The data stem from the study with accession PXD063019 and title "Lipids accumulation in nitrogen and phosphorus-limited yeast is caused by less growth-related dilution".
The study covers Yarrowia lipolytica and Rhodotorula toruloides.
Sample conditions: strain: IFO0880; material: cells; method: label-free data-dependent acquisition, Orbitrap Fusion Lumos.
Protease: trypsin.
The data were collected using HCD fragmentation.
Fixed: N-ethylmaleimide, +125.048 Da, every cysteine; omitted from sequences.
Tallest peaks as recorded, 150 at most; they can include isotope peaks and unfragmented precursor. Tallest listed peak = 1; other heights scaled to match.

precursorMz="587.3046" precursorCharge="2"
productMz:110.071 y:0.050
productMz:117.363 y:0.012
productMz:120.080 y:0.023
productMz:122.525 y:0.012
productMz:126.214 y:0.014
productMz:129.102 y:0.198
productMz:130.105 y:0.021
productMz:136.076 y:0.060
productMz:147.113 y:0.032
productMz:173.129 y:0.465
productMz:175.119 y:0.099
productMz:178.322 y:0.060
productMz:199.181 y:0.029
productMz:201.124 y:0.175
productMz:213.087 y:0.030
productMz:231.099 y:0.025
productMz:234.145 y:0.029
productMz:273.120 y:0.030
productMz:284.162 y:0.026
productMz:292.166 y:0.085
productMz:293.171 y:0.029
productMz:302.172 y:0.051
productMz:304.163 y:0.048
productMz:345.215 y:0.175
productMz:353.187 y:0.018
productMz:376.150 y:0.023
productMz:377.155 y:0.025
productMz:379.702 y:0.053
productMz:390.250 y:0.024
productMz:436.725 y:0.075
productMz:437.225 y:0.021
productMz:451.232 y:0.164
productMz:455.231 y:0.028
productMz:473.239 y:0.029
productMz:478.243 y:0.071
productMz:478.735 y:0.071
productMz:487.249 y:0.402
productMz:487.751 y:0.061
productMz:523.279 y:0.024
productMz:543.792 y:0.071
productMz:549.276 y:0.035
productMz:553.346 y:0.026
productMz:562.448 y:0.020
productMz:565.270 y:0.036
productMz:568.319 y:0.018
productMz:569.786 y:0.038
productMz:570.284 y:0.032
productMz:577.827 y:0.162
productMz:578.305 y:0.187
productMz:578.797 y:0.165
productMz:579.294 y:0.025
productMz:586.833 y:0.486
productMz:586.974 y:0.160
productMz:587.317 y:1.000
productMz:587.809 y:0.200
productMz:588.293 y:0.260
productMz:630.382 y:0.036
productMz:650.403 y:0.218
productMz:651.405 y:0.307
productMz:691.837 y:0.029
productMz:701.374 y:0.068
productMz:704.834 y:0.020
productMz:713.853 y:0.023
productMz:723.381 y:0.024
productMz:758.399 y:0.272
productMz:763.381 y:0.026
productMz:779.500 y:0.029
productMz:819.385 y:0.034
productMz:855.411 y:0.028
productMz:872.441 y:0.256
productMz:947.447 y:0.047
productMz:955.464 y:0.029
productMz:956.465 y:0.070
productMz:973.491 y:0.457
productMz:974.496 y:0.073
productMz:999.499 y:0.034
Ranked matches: {"SLTNGLHFER": "confident"}
PTMs: none; Calculated mass: 1172.5938 Da; Precursor error: +0.7 ppm; Intensity explained: 48%; Bonds covered: 8 of 9; Residues the ladder does not order: L6-H7
Labelled peaks:
y1+ +R 175.119
y2+ +E 304.163
y3+ +F 451.232
y5+ +LH 701.374
y6+ +G 758.399
y6++ 379.702
y7+ +N 872.441
y7++ 436.725
y8+ +T 973.491
y8++ 487.249
y9++ +L 543.792
b2+ +SL 201.124
b3+ +T 302.172
b5+ +NG 473.239
b7+ +LH 723.381
b9+ +FE 999.499
y4-H2O+ 570.284
y7-NH3+ 855.411
y8-NH3+ 956.465
y8-H2O++ 478.243
y8-NH3++ 478.735
b3-H2O+ 284.162
b5-H2O+ 455.231
b6-H2O+ 568.319
b7-H2O++ 353.187
a2+ 173.129
p-H2O++ 578.305
p-NH3++ 578.797
internal-TNG 273.120
imm H 110.071
imm F 120.080
y7++ iso1 437.225
y8++ iso1 487.751
p-NH3++ iso1 579.294
y8+ iso1 974.496